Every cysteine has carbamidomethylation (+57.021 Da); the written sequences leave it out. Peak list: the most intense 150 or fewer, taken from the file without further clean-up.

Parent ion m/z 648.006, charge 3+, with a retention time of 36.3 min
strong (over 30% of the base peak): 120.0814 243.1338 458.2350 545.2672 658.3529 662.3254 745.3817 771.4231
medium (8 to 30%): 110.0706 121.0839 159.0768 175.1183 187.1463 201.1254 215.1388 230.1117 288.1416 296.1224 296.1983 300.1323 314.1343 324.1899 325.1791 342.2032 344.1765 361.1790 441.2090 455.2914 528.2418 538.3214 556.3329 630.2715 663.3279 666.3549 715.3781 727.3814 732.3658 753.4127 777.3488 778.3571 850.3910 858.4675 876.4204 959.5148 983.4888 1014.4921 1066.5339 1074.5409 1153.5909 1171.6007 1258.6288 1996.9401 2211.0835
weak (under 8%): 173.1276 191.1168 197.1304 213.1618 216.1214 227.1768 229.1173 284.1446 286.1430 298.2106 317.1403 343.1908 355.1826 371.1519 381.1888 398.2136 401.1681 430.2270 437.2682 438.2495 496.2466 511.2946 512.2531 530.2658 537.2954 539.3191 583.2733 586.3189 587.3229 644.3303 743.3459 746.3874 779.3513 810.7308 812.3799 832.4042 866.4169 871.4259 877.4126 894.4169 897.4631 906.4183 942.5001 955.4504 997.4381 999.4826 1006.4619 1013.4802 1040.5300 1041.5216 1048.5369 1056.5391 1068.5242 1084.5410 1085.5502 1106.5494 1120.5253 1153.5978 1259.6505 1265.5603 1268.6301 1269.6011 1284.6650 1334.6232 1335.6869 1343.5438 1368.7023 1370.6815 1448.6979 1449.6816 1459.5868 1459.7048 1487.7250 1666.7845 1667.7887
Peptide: EIVMTQSPPTLSLSPGER
Confidence in the match: 99%
Theoretical neutral mass: 1940.9877 Da
Backbone bonds with an ion: 11 of 17
Order not fixed by the main ion series: E1-I2, M4-T5, Q6-P9, G16-E17
Peak identities:
y1	175.1183
y3	361.1790
y4	458.2350
y5	545.2672
y6	658.3529
y7	745.3817
y8	858.4675
y9	959.5148
y13	1368.7023
b2	243.1338
b3	342.2032
b9	983.4888
b10	1084.5410
b12	1284.6650
y4-NH3	441.2090
y5-NH3	528.2418
y7-H2O	727.3814
y9-NH3	942.5001
b3-H2O	324.1899
b10-H2O	1066.5339
a2	215.1388
a10	1056.5391
y7 13C	746.3874
b10 13C	1085.5502

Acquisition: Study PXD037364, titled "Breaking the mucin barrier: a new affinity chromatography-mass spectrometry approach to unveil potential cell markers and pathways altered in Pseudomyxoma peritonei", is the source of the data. Species in the dataset: Homo sapiens and Trypanosoma cruzi cruzi. The sample was digested using trypsin. MS/MS acquired on TripleTOF 6600.